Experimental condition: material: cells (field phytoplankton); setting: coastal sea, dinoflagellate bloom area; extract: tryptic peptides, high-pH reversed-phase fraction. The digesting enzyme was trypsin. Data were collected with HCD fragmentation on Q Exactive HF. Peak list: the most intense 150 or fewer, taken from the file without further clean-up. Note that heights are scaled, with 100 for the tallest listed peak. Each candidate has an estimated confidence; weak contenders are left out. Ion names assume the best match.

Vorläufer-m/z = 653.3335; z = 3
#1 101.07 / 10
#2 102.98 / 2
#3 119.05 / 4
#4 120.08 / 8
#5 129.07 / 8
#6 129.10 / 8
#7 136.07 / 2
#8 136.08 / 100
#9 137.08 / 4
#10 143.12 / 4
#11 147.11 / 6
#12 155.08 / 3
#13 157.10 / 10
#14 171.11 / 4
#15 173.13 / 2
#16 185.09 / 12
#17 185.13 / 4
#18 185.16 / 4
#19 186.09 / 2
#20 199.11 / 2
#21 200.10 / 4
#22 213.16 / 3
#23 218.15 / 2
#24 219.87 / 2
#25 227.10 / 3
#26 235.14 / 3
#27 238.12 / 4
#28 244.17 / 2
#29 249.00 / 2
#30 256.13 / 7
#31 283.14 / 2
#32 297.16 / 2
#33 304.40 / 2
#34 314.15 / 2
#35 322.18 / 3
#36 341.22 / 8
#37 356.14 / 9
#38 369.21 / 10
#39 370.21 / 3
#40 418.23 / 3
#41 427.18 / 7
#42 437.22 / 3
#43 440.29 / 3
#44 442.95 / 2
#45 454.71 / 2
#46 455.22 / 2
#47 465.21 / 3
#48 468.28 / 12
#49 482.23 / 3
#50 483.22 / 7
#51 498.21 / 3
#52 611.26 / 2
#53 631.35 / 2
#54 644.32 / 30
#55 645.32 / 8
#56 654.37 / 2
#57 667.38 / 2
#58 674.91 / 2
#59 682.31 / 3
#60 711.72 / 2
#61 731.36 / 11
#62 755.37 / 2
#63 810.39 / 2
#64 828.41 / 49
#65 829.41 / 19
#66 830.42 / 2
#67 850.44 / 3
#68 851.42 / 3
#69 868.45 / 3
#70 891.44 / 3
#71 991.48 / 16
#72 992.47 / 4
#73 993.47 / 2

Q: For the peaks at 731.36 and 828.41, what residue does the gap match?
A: The interval measures 97.05 and matches proline (P), residue mass 97.05.

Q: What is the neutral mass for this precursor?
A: 1956.979 Da, found by subtracting 1.00728 from the m/z and multiplying the difference by 3.

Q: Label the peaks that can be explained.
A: 101.07 is a2, 129.07 is b2, 129.10 is y1-H2O, 136.08 is imm. Y, 137.08 is imm. Y M+1, 143.12 is int. GL-CO, 147.11 is y1, 157.10 is int. PS-CO, 171.11 is int. GL, 185.09 is int. PS, 185.16 is int. LV-CO, 186.09 is int. AN, 199.11 is int. PT, 200.10 is b3, 213.16 is int. LV, 218.15 is y2, 227.10 is int. PE, 238.12 is int. PTG-H2O, 256.13 is int. PTG, 314.15 is b4, 356.14 is int. PEE, 369.21 is int. PTGL, 418.23 is y4, 427.18 is int. PEEA, 468.28 is int. PTGLV, 482.23 is b6-H2O, 483.22 is b6-NH3, 498.21 is int. PEEAA, 631.35 is int. PTGLVY, 644.32 is y6, 645.32 is y6 M+1, 731.36 is y7, 755.37 is b9, 810.39 is y8-H2O, 828.41 is y8, 829.41 is y8 M+1, 830.42 is y8 M+2, 850.44 is b10-H2O, 851.42 is b10-NH3, 868.45 is b10, 991.48 is y9, 992.47 is y9 M+1

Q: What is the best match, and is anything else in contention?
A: GAANSVPTGLVYPSPEEAAK - 99%

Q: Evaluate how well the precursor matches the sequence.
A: Error -0.3 ppm vs. calculated m/z 653.3337.